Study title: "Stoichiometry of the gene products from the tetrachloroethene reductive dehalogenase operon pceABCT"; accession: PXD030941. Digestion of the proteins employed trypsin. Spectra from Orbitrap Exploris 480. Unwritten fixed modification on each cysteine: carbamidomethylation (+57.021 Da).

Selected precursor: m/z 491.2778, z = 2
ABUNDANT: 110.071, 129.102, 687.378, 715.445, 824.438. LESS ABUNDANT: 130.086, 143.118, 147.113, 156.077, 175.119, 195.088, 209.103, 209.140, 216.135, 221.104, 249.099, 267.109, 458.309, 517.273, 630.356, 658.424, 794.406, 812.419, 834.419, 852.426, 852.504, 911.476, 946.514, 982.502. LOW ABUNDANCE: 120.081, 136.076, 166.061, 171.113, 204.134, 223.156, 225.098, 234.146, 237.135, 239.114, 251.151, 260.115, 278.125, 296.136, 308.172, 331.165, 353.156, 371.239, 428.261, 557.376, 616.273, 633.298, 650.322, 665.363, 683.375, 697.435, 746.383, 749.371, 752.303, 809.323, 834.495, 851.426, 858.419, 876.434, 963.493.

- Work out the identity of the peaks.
  y1 = 175.119 | y4 = 458.309 | y5 = 557.376 | y6 = 658.424 | y7 = 715.445 | y8 = 852.504 | b2 = 267.109 | y7-H2O = 697.435 | y8-H2O = 834.495 | b2-H2O = 249.099 | a2 = 239.114 | a3 = 296.136 | H immonium = 110.071

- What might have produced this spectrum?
  EHGTVVIAR
Confidence: 0.99